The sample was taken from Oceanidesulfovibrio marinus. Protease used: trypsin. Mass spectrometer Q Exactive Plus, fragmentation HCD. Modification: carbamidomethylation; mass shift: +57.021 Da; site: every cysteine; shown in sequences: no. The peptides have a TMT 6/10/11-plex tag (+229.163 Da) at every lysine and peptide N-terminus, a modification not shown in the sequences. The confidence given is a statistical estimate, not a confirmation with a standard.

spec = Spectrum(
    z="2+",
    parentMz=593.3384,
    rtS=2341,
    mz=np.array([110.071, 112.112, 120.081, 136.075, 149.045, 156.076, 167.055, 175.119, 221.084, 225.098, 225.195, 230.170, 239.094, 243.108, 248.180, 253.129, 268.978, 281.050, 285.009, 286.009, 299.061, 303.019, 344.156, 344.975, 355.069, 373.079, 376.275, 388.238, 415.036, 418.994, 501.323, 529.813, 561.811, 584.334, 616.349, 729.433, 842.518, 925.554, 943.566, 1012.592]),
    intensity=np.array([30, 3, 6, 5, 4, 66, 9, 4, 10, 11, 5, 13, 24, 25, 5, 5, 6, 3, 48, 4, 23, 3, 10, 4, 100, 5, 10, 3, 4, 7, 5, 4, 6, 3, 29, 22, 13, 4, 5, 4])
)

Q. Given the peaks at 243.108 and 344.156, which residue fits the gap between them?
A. The match is threonine (T): gap 101.048, residue mass 101.048.

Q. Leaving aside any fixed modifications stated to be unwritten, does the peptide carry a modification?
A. The answer is no.

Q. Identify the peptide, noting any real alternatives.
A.
- SAIDLLTSH, very high, 99%

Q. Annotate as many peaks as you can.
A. 156.076: y1, 243.108: y2, 344.156: y3, 388.238: b2, 501.323: b3, 616.349: b4, 729.433: b5, 842.518: b6, 943.566: b7, 225.098: y2-H2O, 925.554: b7-H2O, 1012.592: b8-H2O, 584.334: prec-H2O^2, 110.071: Imm-H, 230.170: whole tag

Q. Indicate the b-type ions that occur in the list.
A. b2, b3, b4, b5, b6 and b7.